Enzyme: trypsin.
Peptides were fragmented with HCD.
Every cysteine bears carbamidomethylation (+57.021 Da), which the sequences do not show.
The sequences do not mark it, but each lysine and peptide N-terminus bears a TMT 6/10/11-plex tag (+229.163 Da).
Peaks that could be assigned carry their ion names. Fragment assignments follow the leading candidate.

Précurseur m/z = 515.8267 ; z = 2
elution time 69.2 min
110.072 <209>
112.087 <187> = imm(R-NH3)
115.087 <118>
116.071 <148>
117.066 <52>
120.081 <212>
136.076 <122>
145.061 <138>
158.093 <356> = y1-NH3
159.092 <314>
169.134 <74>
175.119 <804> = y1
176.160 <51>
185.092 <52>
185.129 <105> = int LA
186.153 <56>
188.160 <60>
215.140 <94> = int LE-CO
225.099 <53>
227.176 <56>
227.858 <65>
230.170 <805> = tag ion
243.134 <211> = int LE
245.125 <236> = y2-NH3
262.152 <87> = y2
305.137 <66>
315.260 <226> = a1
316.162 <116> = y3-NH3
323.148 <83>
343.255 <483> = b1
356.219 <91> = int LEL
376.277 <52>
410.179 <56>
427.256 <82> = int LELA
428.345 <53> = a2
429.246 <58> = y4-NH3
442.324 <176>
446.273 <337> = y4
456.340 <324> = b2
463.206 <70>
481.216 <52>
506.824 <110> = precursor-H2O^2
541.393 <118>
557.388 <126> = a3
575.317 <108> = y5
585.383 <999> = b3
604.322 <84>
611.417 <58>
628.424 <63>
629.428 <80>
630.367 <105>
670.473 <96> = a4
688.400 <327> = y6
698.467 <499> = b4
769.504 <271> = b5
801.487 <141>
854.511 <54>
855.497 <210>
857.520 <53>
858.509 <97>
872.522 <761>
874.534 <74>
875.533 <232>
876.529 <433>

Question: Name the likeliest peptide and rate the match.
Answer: LLELASR
Estimated probability: 98%
Close rivals: n/a

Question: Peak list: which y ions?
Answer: y1, y2, y4, y5 and y6.

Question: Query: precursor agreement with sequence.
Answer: The mass error is +0.3 ppm, as the calculated m/z is 515.8265.

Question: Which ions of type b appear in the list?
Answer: b1, b2, b3, b4 and b5.